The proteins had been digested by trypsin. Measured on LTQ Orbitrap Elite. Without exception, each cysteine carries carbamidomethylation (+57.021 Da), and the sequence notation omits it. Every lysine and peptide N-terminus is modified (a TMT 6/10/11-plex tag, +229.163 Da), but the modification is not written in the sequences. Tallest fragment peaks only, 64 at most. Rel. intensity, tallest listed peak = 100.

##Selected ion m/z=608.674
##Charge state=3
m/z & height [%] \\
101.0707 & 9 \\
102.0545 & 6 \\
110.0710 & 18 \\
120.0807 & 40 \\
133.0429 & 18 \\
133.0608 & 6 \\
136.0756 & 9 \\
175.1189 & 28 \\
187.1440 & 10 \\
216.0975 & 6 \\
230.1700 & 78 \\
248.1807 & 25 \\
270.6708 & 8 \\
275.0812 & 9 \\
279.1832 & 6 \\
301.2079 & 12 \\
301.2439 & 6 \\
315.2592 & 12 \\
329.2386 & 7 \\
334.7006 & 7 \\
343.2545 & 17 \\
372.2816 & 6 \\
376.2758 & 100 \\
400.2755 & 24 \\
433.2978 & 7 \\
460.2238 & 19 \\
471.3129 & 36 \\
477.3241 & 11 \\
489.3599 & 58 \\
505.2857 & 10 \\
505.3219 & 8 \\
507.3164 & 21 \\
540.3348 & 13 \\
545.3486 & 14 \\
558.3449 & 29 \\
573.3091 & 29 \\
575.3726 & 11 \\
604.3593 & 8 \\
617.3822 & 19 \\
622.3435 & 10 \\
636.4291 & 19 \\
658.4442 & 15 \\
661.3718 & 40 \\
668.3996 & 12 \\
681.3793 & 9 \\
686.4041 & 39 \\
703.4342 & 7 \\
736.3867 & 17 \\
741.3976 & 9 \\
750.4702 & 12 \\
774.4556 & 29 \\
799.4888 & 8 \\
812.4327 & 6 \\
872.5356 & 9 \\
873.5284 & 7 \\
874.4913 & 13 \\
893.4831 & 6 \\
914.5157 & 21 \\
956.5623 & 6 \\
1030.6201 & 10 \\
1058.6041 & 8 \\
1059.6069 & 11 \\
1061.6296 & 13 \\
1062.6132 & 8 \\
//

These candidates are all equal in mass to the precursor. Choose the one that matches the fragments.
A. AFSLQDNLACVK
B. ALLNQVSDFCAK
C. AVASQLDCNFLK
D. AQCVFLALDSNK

AVASQLDCNFLK, labeled C. Number of matched b and y ions: 2 for A, 2 for B, 11 for C and 2 for D.

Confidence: 99%
Identified fragments:
- 376.2758: y1
- 230.1700: cleaved tag
- 489.3599: y2
- 120.0807: F immonium
- 686.4041: b5
- 471.3129: b3
- 558.3449: b4
- 400.2755: b2
- 914.5157: b7
- 636.4291: y3
- 133.0429: C(cam) immonium
- 540.3348: b4-H2O
- 668.3996: b5-H2O
- 750.4702: y4
- 301.2079: b1
- 101.0707: Q immonium
- 799.4888: b6
- 893.4831: y5-NH3
- 372.2816: a2